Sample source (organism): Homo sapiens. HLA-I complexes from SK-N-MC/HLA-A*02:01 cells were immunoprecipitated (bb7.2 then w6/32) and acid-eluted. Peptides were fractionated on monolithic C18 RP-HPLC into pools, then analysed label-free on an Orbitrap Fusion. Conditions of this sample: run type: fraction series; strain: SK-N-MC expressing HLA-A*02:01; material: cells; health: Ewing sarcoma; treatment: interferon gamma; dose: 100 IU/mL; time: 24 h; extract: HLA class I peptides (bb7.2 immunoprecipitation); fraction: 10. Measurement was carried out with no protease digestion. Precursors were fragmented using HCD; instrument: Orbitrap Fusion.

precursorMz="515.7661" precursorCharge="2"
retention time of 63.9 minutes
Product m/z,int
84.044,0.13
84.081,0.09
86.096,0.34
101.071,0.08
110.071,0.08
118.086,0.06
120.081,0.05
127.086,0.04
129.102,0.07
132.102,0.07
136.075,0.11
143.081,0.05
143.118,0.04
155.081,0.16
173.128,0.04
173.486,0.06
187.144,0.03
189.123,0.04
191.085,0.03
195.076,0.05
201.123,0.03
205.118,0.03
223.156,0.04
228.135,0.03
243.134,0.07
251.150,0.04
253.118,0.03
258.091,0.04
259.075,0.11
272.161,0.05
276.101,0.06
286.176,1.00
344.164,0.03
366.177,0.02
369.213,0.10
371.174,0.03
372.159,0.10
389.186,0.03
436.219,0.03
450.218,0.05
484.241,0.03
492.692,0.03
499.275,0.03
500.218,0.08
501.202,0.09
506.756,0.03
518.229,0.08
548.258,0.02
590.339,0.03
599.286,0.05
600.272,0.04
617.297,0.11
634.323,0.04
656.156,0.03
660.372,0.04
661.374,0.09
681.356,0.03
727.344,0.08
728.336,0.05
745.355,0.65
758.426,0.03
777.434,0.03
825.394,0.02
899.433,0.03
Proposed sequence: QM(+15.99)LEVQPGL, probability 99%
Calculated monoisotopic mass: 1029.5165 Da | Error: +1.1 ppm | Explained intensity: 68% | Protein match: Dual specificity protein phosphatase 12 (DUSP12, Q9UNI6) | Neutral mass: 1029.518 Da | Order not fixed by the main ion series: Q1-M2
Peak labels: E-H2O immonium (84.044) | L/I immonium (86.096) | a1 (101.071) | internal PG-CO (127.086) | y1 (132.102) | internal PG (155.081) | y2 (189.123) | internal VQ (228.135) | internal LE (243.134) | b2-H2O (258.091) | b2-NH3 (259.075) | b2 (276.101) | y3 (286.176) | b3-H2O (371.174) | b3-NH3 (372.159) | b3 (389.186) | b4-H2O (500.218) | b4-NH3 (501.202) | precursor-H2O(2+) (506.756) | b4 (518.229) | b5-H2O (599.286) | b5-NH3 (600.272) | b5 (617.297) | b6-CH4SO (681.356) | b6-H2O (727.344) | b6 (745.355) | b8 (899.433)